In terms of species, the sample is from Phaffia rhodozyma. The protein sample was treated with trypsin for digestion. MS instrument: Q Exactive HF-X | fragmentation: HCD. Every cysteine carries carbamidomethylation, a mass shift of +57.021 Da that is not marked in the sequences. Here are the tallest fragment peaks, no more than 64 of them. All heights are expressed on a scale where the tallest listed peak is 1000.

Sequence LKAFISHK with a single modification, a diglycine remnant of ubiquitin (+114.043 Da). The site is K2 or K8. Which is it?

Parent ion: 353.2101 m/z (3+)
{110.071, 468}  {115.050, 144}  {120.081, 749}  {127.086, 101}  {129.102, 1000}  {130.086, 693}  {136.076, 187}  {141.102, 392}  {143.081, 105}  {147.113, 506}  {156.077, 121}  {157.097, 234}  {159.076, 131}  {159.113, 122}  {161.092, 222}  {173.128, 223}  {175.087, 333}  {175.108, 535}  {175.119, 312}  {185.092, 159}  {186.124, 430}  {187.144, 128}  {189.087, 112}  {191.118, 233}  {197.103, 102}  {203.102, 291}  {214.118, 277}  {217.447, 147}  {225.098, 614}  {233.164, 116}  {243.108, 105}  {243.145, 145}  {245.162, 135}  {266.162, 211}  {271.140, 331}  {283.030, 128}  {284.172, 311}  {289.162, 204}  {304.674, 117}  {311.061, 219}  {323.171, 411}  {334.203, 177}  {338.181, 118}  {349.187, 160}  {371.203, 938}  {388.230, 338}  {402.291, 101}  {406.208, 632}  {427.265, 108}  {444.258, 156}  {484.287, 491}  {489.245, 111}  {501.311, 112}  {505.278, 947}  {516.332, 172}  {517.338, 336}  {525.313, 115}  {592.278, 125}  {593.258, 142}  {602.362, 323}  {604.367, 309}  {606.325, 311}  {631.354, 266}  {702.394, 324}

Assigned site K2: LK[+114.0429]AFISHK. With the modification on K2 there is a fit to y1 at 147.113, y3 at 371.203 and y4 at 484.287; with it on K8 there is not.

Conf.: high, 99%
Peak identities: 147.113: y1, 284.172: y2, 371.203: y3, 484.287: y4, 631.354: y5, 702.394: y6, 427.265: b3, 129.102: y1-H2O, 130.086: y1-NH3, 266.162: y2-H2O, 338.181: internal ISH, 110.071: H immonium, 120.081: F immonium